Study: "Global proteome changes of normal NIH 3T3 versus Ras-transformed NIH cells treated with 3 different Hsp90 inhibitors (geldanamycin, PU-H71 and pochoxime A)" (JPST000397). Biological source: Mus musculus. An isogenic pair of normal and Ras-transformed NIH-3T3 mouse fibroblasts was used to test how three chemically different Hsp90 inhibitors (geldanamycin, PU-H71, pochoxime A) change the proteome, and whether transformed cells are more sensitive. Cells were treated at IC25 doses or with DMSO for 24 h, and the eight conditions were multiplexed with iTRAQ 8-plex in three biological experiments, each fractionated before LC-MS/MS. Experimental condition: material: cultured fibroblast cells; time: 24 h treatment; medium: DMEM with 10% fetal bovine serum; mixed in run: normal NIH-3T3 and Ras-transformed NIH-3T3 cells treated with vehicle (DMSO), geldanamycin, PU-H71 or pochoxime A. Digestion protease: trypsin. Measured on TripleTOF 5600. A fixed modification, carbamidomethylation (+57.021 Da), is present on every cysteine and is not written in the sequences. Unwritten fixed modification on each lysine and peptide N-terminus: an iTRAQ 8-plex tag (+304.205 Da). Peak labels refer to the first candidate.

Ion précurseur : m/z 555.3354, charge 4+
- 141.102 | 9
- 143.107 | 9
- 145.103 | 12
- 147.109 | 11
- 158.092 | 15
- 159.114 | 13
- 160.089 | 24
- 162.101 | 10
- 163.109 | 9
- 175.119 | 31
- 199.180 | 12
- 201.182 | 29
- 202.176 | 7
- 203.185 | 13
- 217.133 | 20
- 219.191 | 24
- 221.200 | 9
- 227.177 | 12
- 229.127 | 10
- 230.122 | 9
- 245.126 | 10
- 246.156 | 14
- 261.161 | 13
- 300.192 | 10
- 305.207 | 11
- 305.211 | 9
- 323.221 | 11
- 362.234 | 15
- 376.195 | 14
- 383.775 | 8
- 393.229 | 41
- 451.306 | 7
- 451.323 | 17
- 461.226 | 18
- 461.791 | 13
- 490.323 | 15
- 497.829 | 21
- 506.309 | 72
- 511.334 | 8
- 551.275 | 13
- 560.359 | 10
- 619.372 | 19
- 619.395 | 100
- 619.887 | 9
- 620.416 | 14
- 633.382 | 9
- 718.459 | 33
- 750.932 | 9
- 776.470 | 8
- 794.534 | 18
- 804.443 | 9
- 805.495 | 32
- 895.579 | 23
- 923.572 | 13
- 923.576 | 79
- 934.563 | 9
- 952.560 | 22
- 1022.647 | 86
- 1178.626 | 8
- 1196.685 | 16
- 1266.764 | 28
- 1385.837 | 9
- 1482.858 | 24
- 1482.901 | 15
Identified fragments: [(175.119, "y1 +R"), (246.156, "y2 +A"), (393.229, "y3 +F"), (506.309, "y4 +L"), (619.395, "y5 +L"), (718.459, "y6 +V"), (805.495, "y7 +S"), (952.560, "y8 +F"), (1196.685, "y10 +PF"), (362.234, "b1 +G"), (794.534, "b2 +K"), (923.576, "b3 +E"), (1022.647, "b4 +V"), (560.359, "b5 2+ +P"), (1266.764, "b6 +F"), (750.932, "b8 2+ +FS"), (158.092, "y1-NH3"), (229.127, "y2-NH3"), (376.195, "y3-NH3"), (1482.858, "b8-H2O"), (895.579, "a3"), (199.180, "int. LL-CO"), (217.133, "int. PF-CO"), (227.177, "int. LL"), (245.126, "int. PF"), (261.161, "int. LF"), (300.192, "int. SVL"), (305.211, "tag ion")]
ID: GKEVPFFSVLLFAR
Est. probability: 0.99
Not ruled out: none close
PTMs: only the fixed ones
Elemental formula: C93[13C]14H168N24[15N]2O24
Precursor error: -0.5 ppm
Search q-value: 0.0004
Source protein: Ubiquitin thioesterase otulin (Otulin, Q3UCV8)
Location: 250-263
Measured neutral mass: 2217.312 Da
Order not fixed by the main ion series: none